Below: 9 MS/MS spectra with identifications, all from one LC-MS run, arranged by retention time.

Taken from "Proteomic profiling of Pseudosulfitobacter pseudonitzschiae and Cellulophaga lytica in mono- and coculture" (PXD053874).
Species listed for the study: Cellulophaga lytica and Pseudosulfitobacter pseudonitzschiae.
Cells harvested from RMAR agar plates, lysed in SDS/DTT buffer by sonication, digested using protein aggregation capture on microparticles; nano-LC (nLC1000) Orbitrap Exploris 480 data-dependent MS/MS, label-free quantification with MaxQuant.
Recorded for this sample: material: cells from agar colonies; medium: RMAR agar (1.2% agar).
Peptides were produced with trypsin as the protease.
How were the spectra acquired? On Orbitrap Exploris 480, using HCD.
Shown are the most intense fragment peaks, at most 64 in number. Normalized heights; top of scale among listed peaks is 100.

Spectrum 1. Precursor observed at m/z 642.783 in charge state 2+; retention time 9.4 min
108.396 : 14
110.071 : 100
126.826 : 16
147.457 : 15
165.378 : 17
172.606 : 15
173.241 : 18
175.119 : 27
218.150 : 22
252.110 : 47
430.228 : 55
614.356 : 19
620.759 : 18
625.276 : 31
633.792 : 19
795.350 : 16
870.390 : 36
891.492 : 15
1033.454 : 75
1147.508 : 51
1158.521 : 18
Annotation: immonium H = 110.071; y1 = 175.119; b2 = 252.110; y7-H2O = 795.350; y8 = 870.390; y9 = 1033.454; y10 = 1147.508
Likeliest peptide: HNYGTYGSTER - good
Calculated mass: 1283.5531 Da; Protein match: Alpha-2-macroglobulin domain protein (Celly_1124, F0RFK4)

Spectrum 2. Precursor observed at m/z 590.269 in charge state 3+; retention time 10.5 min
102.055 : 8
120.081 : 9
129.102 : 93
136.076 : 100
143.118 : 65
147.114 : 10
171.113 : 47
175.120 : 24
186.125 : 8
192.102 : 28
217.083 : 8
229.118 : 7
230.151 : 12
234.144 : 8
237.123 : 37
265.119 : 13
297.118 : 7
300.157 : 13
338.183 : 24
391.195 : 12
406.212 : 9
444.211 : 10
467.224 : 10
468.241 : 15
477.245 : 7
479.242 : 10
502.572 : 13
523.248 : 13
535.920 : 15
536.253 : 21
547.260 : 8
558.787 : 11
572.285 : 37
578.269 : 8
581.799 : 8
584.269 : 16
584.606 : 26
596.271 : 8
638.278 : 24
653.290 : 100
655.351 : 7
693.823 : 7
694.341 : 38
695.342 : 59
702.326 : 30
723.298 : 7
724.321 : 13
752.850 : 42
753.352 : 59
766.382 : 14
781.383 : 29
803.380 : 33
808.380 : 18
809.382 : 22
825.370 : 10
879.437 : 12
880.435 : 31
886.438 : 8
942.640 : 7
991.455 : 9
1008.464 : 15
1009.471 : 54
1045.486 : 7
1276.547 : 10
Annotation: immonium E = 102.055; immonium Y = 136.076; y1 = 175.120; int. KG = 186.125; int. DT = 217.083; int. TK = 230.151; a2 = 237.123; b2 = 265.119; y2 = 338.183; y6^2+ = 391.195; int. KGEE = 444.211; y3 = 467.224; y8^2+ = 523.248; y13^3+ = 535.920; y13^3+ isotope = 536.253; b10-H2O^2+ = 578.269; parent-H2O^3+ = 584.269; parent-NH3^3+ = 584.606; y4 = 596.271; y10^2+ = 638.278; y5 = 653.290; y11-NH3^2+ = 693.823; y11^2+ = 702.326; b6 = 724.321; y12^2+ = 752.850; y12^2+ isotope = 753.352; y6 = 781.383; y13^2+ = 803.380; b7 = 825.370; y8 = 1045.486
Likeliest peptide: YTTKDDTYKGEEYR - good
Calculated mass: 1767.7952 Da; Protein match: Aerotolerance-related exported protein (Celly_1145, F0RFM5)
Probable second peptide in the scan: AVEANPETYGK, 2+, precursor 589.79. Ions: y1 = 147.114; b2 = 171.113; b3 = 300.157; y6 = 694.341; y7 = 808.380; y9 = 1008.464

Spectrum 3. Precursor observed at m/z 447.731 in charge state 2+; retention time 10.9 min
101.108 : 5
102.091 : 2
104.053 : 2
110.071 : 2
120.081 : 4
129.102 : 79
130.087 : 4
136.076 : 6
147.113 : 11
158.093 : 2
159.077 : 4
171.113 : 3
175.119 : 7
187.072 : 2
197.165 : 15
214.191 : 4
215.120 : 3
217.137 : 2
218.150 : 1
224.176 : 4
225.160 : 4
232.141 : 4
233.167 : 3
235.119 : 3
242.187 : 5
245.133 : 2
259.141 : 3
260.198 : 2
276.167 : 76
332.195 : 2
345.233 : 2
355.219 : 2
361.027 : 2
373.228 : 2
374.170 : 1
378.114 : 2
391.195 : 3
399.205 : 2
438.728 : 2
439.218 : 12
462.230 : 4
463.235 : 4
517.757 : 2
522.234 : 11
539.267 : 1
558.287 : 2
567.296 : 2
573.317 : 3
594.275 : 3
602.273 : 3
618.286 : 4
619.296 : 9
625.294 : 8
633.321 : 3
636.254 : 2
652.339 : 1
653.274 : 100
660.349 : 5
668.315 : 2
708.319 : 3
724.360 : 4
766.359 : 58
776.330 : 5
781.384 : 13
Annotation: a1 = 101.108; immonium M = 104.053; y1-NH3 = 158.093; y1 = 175.119; a2 = 214.191; int. IM-CO = 217.137; b2-H2O = 224.176; b2-NH3 = 225.160; b2 = 242.187; int. IM = 245.133; y2-NH3 = 259.141; y2 = 276.167; a3 = 345.233; b3-H2O = 355.219; b3 = 373.228; y3-NH3 = 374.170; int. MMD = 378.114; y3 = 391.195; parent-H2O^2+ = 438.728; parent-NH3^2+ = 439.218; y4 = 522.234; b5-NH3 = 602.273; b5 = 619.296; y5-NH3 = 636.254; y5 = 653.274; y6 = 766.359
Likeliest peptide: KIMMDTR - firm
Calculated mass: 893.4463 Da; Protein match: 4Fe-4S ferredoxin-type domain-containing protein (Celly_2604, F0R9S6)

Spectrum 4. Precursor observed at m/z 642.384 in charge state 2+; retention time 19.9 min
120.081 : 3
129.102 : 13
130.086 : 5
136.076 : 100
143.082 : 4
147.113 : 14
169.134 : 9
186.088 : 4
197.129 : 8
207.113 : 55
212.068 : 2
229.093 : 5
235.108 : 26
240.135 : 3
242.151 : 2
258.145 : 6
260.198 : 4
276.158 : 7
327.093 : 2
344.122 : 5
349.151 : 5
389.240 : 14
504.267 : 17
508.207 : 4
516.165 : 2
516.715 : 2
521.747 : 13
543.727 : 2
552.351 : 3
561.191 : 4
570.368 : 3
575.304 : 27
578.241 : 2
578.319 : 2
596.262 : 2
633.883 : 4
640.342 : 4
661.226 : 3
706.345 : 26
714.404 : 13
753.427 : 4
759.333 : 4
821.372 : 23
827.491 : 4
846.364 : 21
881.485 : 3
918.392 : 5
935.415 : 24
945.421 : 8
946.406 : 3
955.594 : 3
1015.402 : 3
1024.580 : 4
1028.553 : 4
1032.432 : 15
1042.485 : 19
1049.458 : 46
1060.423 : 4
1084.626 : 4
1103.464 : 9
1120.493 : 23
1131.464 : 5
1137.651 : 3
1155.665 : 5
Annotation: y1-H2O = 129.102; y1-NH3 = 130.086; y1 = 147.113; y2 = 260.198; y3 = 389.240; y4 = 504.267; b5-H2O = 552.351; b5 = 570.368; y6 = 714.404; y7 = 827.491; y8 = 955.594; b9 = 1024.580; y9 = 1084.626; b10 = 1137.651; y10 = 1155.665
Likeliest peptide: KAEKLPLDELK - good
Calculated mass: 1282.7497 Da; Protein match: Lysine--tRNA ligase (lysS, F0RBA9)
Probable second peptide in the scan: YANNDMADLEK, 2+, precursor 642.28. Ions: b2 = 235.108; y2 = 276.158; b3 = 349.151; y5 = 575.304; y6 = 706.345; y7 = 821.372; y8 = 935.415; y9 = 1049.458; y10 = 1120.493

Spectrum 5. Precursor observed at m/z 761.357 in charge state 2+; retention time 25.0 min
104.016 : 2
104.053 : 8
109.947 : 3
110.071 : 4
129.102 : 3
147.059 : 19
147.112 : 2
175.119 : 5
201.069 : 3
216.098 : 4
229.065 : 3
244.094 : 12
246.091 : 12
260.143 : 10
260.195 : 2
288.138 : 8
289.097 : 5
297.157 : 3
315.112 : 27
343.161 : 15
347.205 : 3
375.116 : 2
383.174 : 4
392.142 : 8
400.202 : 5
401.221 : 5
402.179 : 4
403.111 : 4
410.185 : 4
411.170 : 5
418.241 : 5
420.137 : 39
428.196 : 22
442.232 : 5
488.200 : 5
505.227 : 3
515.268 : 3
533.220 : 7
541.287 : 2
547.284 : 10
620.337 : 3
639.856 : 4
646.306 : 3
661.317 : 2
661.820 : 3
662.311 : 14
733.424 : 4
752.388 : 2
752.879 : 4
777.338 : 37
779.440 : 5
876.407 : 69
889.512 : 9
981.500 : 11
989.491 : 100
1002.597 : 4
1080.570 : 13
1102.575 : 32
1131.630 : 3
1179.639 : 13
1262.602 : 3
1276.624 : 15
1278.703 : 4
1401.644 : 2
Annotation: immonium M = 104.053; y1 = 175.119; b2-NH3 = 229.065; b2 = 246.091; int. C[+71.0371]I-CO = 260.143; int. C[+71.0371]I = 288.138; int. NC[+71.0371] = 289.097; y3 = 347.205; a3 = 392.142; int. C[+71.0371]II = 401.221; int. NC[+71.0371]I = 402.179; b3-NH3 = 403.111; y4 = 418.241; b3 = 420.137; a4 = 505.227; int. NC[+71.0371]II = 515.268; b4 = 533.220; y5 = 547.284; b5 = 646.306; y6 = 662.311; y7 = 777.338; y8 = 876.407; y9 = 989.491; y10 = 1102.575; y11 = 1276.624
Likeliest peptide: MNC[+71.0371]IIVDDEATAR - good
Protein match: Two component transcriptional regulator, LytTR family (Celly_1235, F0RGN4)

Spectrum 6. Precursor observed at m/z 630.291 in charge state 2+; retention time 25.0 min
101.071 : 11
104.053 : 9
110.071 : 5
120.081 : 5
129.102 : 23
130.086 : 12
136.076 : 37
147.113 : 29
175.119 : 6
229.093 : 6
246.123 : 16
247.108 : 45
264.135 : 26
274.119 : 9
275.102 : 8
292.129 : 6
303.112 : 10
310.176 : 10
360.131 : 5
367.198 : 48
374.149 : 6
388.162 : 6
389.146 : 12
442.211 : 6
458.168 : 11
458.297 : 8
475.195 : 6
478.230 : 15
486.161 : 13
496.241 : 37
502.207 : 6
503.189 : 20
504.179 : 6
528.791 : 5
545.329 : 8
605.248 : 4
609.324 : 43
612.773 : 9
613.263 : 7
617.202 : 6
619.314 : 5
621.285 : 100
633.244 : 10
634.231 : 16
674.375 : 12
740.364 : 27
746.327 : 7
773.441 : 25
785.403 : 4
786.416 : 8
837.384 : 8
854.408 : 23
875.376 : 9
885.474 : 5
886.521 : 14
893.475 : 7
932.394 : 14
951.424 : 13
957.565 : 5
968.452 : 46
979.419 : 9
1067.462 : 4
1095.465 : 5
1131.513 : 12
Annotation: a1 = 101.071; immonium M = 104.053; y1-H2O = 129.102; y1-NH3 = 130.086; immonium Y = 136.076; y1 = 147.113; int. NN = 229.093; a2 = 264.135; b2-H2O = 274.119; b2-NH3 = 275.102; b2 = 292.129; y2 = 310.176; int. NNM = 360.131; y3 = 367.198; b3-H2O = 388.162; b3-NH3 = 389.146; y4-H2O = 478.230; y4 = 496.241; b4-H2O = 502.207; b4-NH3 = 503.189; y5 = 609.324; parent-H2O^2+ = 621.285; b5-H2O = 633.244; b5-NH3 = 634.231; y6 = 740.364; b6-H2O = 746.327; y7-NH3 = 837.384; y7 = 854.408; b7-H2O = 875.376; b8-H2O = 932.394; y8-NH3 = 951.424; y8 = 968.452; b9-H2O = 1095.465; y9 = 1131.513
Likeliest peptide: QYNNMLEGYK - firm
Calculated mass: 1258.5652 Da; Protein match: RNA polymerase, sigma 54 subunit, RpoN (Celly_1832, F0RC21)

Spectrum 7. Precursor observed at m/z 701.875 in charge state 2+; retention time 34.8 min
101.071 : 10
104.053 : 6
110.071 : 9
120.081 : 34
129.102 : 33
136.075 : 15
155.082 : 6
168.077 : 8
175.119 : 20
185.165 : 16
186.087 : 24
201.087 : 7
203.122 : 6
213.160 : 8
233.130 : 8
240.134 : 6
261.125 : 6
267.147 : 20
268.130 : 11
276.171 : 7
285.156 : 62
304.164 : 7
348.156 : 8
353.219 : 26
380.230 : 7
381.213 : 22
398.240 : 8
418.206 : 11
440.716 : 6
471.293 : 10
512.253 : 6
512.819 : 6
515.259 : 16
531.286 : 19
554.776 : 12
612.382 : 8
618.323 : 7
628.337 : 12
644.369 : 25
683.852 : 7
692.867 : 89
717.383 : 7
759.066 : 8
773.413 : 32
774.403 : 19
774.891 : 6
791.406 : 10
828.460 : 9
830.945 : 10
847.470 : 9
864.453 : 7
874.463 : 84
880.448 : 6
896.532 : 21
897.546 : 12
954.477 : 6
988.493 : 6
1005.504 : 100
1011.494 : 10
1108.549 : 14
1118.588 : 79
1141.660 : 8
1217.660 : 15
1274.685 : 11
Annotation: a1 = 101.071; immonium M = 104.053; b2-H2O = 168.077; y1 = 175.119; int. VI-CO = 185.165; b2 = 186.087; int. VI = 213.160; b3-H2O = 267.147; b3-NH3 = 268.130; b3 = 285.156; b4-H2O = 380.230; b4-NH3 = 381.213; b4 = 398.240; y3 = 418.206; b5-NH3 = 512.253; y4 = 531.286; y5 = 644.369; parent-H2O^2+ = 692.867; y6 = 773.413; y7 = 874.463; y8 = 1005.504; y9 = 1118.588; y10 = 1217.660; y11 = 1274.685
Likeliest peptide: QGVIMTEILQDR - firm
Calculated mass: 1401.7286 Da

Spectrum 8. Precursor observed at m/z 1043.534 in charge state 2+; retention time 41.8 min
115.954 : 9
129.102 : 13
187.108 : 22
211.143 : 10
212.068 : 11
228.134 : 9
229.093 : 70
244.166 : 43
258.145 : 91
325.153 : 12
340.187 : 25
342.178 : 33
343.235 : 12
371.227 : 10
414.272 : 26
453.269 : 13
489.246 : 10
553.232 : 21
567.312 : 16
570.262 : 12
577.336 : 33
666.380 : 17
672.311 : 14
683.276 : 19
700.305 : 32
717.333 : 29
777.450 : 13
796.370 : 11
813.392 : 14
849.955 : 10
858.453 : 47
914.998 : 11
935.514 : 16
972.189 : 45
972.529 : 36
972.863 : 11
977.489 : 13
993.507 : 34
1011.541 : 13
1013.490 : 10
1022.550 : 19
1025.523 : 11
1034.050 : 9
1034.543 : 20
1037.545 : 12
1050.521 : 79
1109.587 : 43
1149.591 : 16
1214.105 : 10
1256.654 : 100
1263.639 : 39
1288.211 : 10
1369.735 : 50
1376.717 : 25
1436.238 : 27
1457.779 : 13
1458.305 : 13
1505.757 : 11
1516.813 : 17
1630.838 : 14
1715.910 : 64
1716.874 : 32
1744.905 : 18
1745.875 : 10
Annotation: y1-H2O = 129.102; int. LP = 211.143; b2-NH3 = 212.068; int. NI = 228.134; b2 = 229.093; y2 = 244.166; b3-NH3 = 325.153; b3 = 342.178; y4 = 414.272; int. INNF = 489.246; b5-NH3 = 553.232; b5 = 570.262; y5 = 577.336; b6-NH3 = 700.305; b6 = 717.333; y7 = 777.450; b7-NH3 = 813.392; y9 = 935.514; b8 = 977.489; y10 = 1022.550; parent-H2O^2+ = 1034.543; y11 = 1109.587; y12 = 1256.654; y13 = 1369.735; y14 = 1516.813; y15 = 1630.838; y16 = 1744.905
Likeliest peptide: NNINNFIFSSSATVYGLPK - firm
Calculated mass: 2085.0531 Da; Protein match: UDP-glucose 4-epimerase (Celly_2357, F0RGX1)
Probable second peptide in the scan: SVAIPLEINVGPEFVTGSTR, 2+, precursor 1043.56. Ions: b2 = 187.108; b3 = 258.145; b4 = 371.227; y9 = 993.507; y10 = 1050.521; y11 = 1149.591; y12 = 1263.639; y13 = 1376.717; y14 = 1505.757

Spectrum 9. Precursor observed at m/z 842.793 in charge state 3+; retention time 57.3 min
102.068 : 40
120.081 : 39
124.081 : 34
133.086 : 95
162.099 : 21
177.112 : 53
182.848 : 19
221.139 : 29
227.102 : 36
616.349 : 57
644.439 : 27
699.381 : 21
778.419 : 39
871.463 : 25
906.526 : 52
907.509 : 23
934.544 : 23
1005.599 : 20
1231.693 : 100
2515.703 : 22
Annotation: immonium F = 120.081; int. PE = 227.102; y11^2+ = 616.349; y6 = 644.439; b6 = 778.419; y8 = 906.526; y9 = 1005.599; y11 = 1231.693
Likeliest peptide: FLEQLFFQEIPEVFDGLITIK - good
Calculated mass: 2525.3458 Da; Protein match: Transcription termination/antitermination protein NusA (nusA, F0RCH8)